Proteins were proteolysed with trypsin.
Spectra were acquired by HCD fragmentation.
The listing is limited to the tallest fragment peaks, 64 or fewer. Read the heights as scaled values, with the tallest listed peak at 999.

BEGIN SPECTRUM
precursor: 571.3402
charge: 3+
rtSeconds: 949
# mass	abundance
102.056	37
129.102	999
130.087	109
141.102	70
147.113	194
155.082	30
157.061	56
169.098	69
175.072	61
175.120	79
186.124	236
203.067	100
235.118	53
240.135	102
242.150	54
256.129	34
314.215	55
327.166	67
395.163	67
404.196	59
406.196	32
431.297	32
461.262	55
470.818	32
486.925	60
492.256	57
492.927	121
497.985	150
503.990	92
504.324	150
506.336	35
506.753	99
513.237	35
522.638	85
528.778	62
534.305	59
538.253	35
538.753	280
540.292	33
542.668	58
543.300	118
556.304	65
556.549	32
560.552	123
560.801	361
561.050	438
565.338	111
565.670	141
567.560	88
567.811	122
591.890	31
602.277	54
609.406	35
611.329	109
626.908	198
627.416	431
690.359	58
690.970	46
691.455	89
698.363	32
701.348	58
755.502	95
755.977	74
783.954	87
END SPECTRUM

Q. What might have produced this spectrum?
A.
* SDEKAAVAGKKPVVGKK: almost certain

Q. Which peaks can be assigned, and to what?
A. y1 +K 147.11; y4 +VGK 431.30; y6 +PV 627.42; y6(2+) 314.22; y7 +K 755.50; y9(2+) +GK 470.82; y10(2+) +A 506.34; y13(2+) +AAV 626.91; y15(3+) +EK 503.99; b2 +SD 203.07; b6 602.28; b7 +V 701.35; b11(2+) 543.30; y1-H2O 129.10; y1-NH3 130.09; b5-H2O 513.24; b9-H2O(2+) 406.20; a2 175.07; precursor-H2O(3+) 565.34; precursor-NH3(3+) 565.67; int(AAV) 242.15; immonium E 102.06; y15(3+) 13C 504.32